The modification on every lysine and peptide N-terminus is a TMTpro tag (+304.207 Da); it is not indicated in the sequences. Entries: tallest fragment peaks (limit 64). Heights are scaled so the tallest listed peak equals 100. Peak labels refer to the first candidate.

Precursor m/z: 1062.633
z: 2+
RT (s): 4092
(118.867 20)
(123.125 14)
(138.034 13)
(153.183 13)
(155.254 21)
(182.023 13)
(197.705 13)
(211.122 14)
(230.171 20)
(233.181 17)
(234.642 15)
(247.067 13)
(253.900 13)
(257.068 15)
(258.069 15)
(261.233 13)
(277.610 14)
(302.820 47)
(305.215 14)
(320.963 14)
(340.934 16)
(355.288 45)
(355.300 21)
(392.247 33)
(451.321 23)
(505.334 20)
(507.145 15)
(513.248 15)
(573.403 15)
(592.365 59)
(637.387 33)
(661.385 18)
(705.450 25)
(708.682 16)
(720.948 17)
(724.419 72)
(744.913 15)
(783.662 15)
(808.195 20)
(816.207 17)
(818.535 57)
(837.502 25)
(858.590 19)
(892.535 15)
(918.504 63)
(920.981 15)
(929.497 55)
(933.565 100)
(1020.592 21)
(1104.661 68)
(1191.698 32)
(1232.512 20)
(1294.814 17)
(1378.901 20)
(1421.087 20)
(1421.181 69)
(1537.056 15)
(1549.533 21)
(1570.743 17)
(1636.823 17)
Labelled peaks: [(451.321, "y1 +K"), (637.387, "y3 +GE"), (724.419, "y4 +S"), (837.502, "y5 +L"), (1104.661, "y8 +PGI"), (1191.698, "y9 +S"), (392.247, "b1 +S"), (505.334, "b2 +I"), (592.365, "b3 +S"), (705.450, "b4 +I"), (818.535, "b5 +I"), (933.565, "b6 +D"), (1020.592, "b7 +S"), (305.215, "intact tag")]
Peptide candidates: {"SISIIDSPGILSGEK": "confident, 99%"}
Formula: C82[13C]14H164N18[15N]4O30 | Monoisotopic mass: 2123.2335 Da | Matched intensity: 38% | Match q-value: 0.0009 | Protein match: EH domain-containing protein 4 (Ehd4, Q9EQP2) | Residues whose order the peaks leave open: P8-I10, G13-E14

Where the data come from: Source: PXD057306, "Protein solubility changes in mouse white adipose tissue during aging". The sample analysed here came from Mus musculus. The sample: run type: fraction series; material: white adipose tissue; fraction: basic pH reverse phase fraction 40. The protease here was trypsin. Mass spectrometer Q Exactive HF, fragmentation HCD.